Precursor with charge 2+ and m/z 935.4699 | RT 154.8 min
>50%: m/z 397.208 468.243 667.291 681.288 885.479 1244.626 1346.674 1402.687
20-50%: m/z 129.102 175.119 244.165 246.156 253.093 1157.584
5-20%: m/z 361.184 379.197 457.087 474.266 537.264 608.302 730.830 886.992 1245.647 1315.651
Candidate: [Gln->pyro-Glu]-QITAASASGNTPNSLLDAR - near certain, 99%
Modified residues: cyclisation to pyroglutamate on the N-terminus; Elemental formula: C77H128N24O30; Backbone bonds with an ion: 10 of 18; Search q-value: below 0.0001; Protein match: Flagellar hook-associated protein 1 (flgK, Q88ES2); Protein positions: 182-200; Taxon: Pseudomonas putida; Precursor neutral mass: 1868.925 Da
Fragment annotation: 175.119 [y1], 246.156 [y2], 361.184 [y3], 379.197 [b4-H2O], 397.208 [b4], 468.243 [b5], 474.266 [y4], 537.264 [b6-H2O], 608.302 [b7-H2O], 885.479 [y8], 1157.584 [y11], 1244.626 [y12], 1315.651 [y13], 1402.687 [y14]

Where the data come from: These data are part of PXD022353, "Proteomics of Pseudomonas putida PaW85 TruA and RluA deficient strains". Sample organism: Pseudomonas putida KT2440. Sample conditions: strain: PaW85 (KT2440 isogenic); material: whole cells; genotype: wild type; medium: M9 glucose + casamino acids; time: mid-log phase. enzyme=trypsin. Tandem mass spectra were obtained on LTQ Orbitrap XL.